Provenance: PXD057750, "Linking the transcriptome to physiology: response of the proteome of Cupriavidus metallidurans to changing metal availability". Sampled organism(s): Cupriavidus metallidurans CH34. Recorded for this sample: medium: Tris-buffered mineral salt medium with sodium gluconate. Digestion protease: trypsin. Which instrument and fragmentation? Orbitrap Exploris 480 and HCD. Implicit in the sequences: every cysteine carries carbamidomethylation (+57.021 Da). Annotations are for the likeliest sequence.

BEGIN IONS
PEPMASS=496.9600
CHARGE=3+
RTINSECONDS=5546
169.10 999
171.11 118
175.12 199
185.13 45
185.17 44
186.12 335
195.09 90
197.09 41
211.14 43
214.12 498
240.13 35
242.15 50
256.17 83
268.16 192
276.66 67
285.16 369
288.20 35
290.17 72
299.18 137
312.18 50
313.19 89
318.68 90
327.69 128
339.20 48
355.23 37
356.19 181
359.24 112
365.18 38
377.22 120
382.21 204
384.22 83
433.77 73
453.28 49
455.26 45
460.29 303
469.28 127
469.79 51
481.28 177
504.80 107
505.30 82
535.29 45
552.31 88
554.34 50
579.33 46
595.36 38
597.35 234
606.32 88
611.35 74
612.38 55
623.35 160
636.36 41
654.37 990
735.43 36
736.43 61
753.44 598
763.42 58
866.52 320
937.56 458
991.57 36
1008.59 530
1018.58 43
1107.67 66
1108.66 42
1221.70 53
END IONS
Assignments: 175.12 -> y1, 288.20 -> y2, 359.24 -> y3, 460.29 -> y4, 597.35 -> y5, 299.18 -> y5(2+), 654.37 -> y6, 327.69 -> y6(2+), 753.44 -> y7, 377.22 -> y7(2+), 866.52 -> y8, 433.77 -> y8(2+), 937.56 -> y9, 469.28 -> y9(2+), 1008.59 -> y10, 504.80 -> y10(2+), 1107.67 -> y11, 554.34 -> y11(2+), 1221.70 -> y12, 611.35 -> y12(2+), 169.10 -> b2, 268.16 -> b3, 382.21 -> b4, 481.28 -> b5, 552.31 -> b6, 623.35 -> b7, 736.43 -> b8, 579.33 -> y5-18, 290.17 -> y5-18(2+), 636.36 -> y6-18, 318.68 -> y6-18(2+), 735.43 -> y7-18, 991.57 -> y10-17, 365.18 -> b4-17, 535.29 -> b6-17, 606.32 -> b7-17, 453.28 -> a5, 595.36 -> a7, 171.11 -> internal AV, 185.13 -> internal AL, 186.12 -> internal VN-28, 195.09 -> internal GH, 214.12 -> internal VN, 242.15 -> internal VAA, 256.17 -> internal AAL, 285.16 -> internal AVN, 313.19 -> internal VNV, 355.23 -> internal VAAL, 356.19 -> internal NVAA, 384.22 -> internal AVNV
Peptide call: PAVNVAALVGHTALR, secure, 99%
Elemental formula: C66H113N21O18
Theoretical neutral mass: 1487.8572 Da
Explained intensity: 93%
Bond coverage: 13 of 14
Organism: Cupriavidus metallidurans
Order not shown by the fragments: P1-A2